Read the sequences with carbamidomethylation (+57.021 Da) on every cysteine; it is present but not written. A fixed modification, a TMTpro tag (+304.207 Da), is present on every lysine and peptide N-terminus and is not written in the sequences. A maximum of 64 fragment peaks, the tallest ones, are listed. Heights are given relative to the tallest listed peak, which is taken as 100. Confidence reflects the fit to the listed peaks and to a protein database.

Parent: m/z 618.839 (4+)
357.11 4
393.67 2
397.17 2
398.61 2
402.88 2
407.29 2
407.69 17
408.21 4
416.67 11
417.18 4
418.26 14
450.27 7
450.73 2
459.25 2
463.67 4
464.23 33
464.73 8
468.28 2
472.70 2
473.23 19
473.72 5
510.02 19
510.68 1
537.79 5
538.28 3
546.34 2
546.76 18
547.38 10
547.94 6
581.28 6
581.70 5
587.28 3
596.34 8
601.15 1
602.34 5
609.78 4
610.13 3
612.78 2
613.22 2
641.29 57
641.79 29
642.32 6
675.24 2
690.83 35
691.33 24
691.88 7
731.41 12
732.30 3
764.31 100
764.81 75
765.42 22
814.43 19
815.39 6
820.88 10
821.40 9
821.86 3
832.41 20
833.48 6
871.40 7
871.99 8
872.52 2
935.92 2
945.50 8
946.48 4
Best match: LPSETIFVGCEFLHHLLR
Est. probability: 99%
Close rivals: none
PTMs: only the fixed ones
Molecular formula: C108[13C]7H179N27[15N]2O29S
Monoisotopic mass: 2471.3320 Da
Share of listed intensity explained: 46%
Backbone bonds with an ion: 10 of 17
Protein: Gem-associated protein 4 (GEMIN4, P57678)
Species: Homo sapiens
Neutral mass: 2471.327 Da
Ion assignments:
538.28: y4
675.24: y5
612.78: y9^2
641.29: y10^2
690.83: y11^2
764.31: y12^2
510.02: y12^3
820.88: y13^2
871.40: y14^2
418.26: b1
602.34: b3
731.41: b4
832.41: b5
945.50: b6
814.43: b5-18
732.30: b4 iso1
815.39: b5-18 iso1
833.48: b5 iso1
946.48: b6 iso1

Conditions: Sample: Homo sapiens. The sample: strain: Ramos; material: cells; extract: streptavidin enrichment of probe-labelled proteins (protein-directed ABPP); method: TMT multiplex, MS3, Orbitrap; multiplexed conditions: DMSO or competitors FWG-1A, FWG-1B, FWG-2A, FWG-2B (50 µM, 3 h) followed by alkyne probes FWG-3A, FWG-3B, FWG-4A, FWG-4B (10 µM, 1 h); fraction: 10. The proteins underwent trypsin digestion. The fragmentation method was CID. Fragments were measured at unit resolution, so match them within 0.5 m/z.